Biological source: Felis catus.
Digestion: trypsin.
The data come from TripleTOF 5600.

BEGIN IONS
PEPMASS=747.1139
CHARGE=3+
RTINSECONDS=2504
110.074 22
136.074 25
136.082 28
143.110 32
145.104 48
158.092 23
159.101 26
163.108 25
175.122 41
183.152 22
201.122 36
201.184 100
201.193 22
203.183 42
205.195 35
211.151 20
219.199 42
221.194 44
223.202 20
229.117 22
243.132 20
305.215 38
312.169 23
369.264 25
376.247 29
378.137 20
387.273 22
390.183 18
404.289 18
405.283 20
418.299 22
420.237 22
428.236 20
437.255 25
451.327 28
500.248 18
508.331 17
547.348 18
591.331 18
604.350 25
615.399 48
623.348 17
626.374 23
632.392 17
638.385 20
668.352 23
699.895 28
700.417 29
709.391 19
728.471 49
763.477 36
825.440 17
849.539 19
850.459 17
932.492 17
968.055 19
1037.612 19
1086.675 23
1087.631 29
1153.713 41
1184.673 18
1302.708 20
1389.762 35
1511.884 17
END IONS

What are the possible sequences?
(+304.21)-K(+304.21)LSTDMNLIVEVLR (prob. 99%)

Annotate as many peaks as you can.
158.092: y1-NH3
175.122: y1
305.215: whole tag
369.264: b1++
387.273: y3
699.895: b7++
728.471: y6
968.055: b12-NH3++
1153.713: b5
1302.708: y11
1389.762: y12
1511.884: b8

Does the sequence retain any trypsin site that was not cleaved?
It contains 1, located after K1.